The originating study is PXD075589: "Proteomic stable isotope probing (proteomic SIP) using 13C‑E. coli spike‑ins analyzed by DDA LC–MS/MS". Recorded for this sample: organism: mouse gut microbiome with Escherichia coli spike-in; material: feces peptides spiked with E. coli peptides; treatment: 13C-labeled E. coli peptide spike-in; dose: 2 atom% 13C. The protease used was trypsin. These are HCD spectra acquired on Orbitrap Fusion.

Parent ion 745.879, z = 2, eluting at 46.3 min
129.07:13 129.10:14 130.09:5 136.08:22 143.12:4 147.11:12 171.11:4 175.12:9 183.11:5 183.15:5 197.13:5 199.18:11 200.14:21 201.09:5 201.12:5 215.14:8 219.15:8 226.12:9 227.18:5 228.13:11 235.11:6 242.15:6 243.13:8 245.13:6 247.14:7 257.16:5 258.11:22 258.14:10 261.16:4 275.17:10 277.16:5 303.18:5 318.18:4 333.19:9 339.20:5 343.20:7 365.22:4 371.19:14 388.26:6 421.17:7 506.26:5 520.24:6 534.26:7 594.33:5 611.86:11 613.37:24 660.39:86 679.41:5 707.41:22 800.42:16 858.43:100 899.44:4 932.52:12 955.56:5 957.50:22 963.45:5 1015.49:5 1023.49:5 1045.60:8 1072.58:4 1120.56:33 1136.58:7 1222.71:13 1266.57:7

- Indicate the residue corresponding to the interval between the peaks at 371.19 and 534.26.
  Observed difference: 163.07. Matching residue: tyrosine (Y). Residue mass: 163.06.

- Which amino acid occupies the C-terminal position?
  Arginine [R].

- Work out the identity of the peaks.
  858.43	y(8)
1120.56	y(10)
258.11	b(3)
136.08	Y immonium
957.50	y(9)
371.19	b(4)
129.07	b(2)
175.12	y(1)
333.19	y(3)
534.26	b(5)
343.20	a(4)
506.26	a(5)

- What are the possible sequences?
  #1 GAEIYVPLAEDSAR	99%

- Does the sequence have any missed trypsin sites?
  No missed cleavages.

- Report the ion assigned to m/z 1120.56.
  Ion y(10) is the peak at m/z 1120.56: the last 10 residues (YVPLAEDSAR), charge 1+.